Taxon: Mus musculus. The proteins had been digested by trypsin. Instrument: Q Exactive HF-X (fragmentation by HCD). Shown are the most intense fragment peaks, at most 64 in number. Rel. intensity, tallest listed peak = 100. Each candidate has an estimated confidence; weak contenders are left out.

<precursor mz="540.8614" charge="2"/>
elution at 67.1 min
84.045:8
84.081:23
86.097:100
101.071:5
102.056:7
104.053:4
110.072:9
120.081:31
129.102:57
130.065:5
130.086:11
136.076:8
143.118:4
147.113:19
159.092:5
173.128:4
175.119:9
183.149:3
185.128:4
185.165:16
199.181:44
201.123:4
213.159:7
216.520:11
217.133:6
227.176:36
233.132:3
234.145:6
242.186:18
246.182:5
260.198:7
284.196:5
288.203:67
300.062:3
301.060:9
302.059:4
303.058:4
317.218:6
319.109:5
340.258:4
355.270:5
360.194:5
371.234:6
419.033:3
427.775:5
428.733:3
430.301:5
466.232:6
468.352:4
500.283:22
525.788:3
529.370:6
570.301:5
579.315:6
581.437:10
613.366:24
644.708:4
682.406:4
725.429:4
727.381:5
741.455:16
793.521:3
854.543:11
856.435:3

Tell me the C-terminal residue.
R = arginine.

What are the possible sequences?
LLLKLPDLR
P(correct): 99%

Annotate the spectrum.
* 86.097 = imm(L/I)
* 288.203 = y2
* 199.181 = a2
* 227.176 = b2
* 613.366 = y5
* 84.081 = imm(K-NH3)
* 500.283 = y4
* 242.186 = internal LK
* 741.455 = y6
* 854.543 = y7
* 581.437 = b5
* 175.119 = y1
* 371.234 = y6^2
* 355.270 = internal LLK
* 427.775 = y7^2
* 468.352 = b4
* 340.258 = b3
* 793.521 = b7

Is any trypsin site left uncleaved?
1, on the C-terminal side of K4.

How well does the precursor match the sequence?
The expected m/z is 540.8606, making the error +1.5 ppm.